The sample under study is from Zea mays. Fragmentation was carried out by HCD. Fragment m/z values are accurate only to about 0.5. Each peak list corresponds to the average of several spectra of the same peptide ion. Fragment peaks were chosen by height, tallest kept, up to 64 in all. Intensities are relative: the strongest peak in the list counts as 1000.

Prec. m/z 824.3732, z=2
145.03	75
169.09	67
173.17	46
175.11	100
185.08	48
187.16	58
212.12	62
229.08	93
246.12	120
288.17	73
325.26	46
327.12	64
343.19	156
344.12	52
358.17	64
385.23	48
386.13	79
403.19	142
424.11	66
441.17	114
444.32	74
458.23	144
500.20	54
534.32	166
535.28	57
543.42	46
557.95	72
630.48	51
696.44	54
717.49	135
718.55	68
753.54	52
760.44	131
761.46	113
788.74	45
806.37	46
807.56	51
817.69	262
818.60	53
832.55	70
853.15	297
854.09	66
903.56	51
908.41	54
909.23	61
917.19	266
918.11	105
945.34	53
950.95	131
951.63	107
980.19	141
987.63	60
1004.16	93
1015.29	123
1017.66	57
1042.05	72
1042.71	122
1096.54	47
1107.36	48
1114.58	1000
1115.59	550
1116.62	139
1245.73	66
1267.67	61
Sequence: SSNNMPNADSSVTPAR [0.99]
Modified residues: none
Molecular formula: C64H106N22O27S
Monoisotopic mass: 1646.7318 Da
Matched intensity: 46%
Bonds covered: 11 of 15
Residues whose order the peaks leave open: S1-N4, A15-R16
Assigned peaks: b(2) or y(1) = 175.11, y(2)-NH3 = 229.08, y(2) = 246.12, y(3)-H2O = 325.26, y(3) = 343.19, b(4)-H2O = 385.23, b(4)-NH3 = 386.13, b(4) = 403.19, y(4) = 444.32, b(5) = 534.32, b(5)+i = 535.28, y(5) = 543.42, y(11)²⁺ = 557.95, y(6) = 630.48, y(7) = 717.49, y(7)+i = 718.55, y(8) = 832.55, y(9) = 903.56, y(10) = 1017.66, y(11)-H2O = 1096.54, y(11) = 1114.58, y(11)+i = 1115.59, y(12) = 1245.73